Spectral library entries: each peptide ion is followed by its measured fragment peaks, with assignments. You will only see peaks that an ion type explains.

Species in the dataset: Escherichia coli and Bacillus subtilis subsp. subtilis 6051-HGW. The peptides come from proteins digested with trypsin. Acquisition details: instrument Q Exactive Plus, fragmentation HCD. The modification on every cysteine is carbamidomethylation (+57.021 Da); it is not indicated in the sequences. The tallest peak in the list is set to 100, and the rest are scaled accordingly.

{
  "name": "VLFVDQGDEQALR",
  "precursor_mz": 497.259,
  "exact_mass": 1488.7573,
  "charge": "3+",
  "peaks": [[120.081,100,"immonium F"],[157.134,13,"AL-CO internal"],[158.092,7,"y1-NH3+"],[175.119,56,"y1+"],[185.128,11,"AL internal"],[185.165,69,"a2+"],[213.160,57,"b2+"],[219.149,34,"FV-CO internal"],[244.091,6,"DQ internal"],[247.144,10,"FV internal"],[288.203,24,"y2+"],[359.241,40,"y3+"],[360.233,23,"b3+"],[362.169,8,"FVD internal"],[459.294,7,"b4+"],[470.271,11,"y4-NH3+"],[487.298,39,"y4+"],[616.338,32,"y5+"],[731.366,8,"y6+"],[788.397,44,"y7+"],[1031.464,21,"y9+"]]
}
Estimated confidence: 99%

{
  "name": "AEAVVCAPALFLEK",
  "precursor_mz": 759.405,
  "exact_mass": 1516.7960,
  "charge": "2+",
  "peaks": [[120.081,2,"immonium F"],[133.043,4,"immonium C(cam)"],[143.118,17,"AV-CO internal"],[147.113,2,"y1+"],[169.097,2,"AP internal"],[171.113,13,"AV internal"],[173.092,15,"a2+"],[201.087,55,"b2+"],[240.135,4,"APA internal"],[258.145,4,"y2-H2O+"],[260.107,6,"VC internal"],[270.181,5,"AVV internal"],[272.124,100,"b3+"],[276.156,2,"y2+"],[282.146,2,"EAV-H2O internal"],[282.179,4,"PAL internal"],[300.155,7,"EAV internal"],[331.144,2,"VCA internal"],[343.197,27,"a4+"],[371.192,44,"b4+"],[389.239,8,"y3+"],[399.223,2,"EAVV internal"],[429.250,4,"PALF internal"],[442.266,4,"a5+"],[470.261,6,"b5+"],[536.307,12,"y4+"],[542.336,4,"PALFL internal"],[574.315,2,"y10++"],[649.392,6,"y5+"],[671.374,6,"PALFLE internal"],[817.481,50,"y7+"],[888.520,30,"y8+"],[1048.547,68,"y9+"],[1147.617,54,"y10+"],[1246.679,10,"y11+"],[1317.716,2,"y12+"]]
}
Estimated confidence: 99%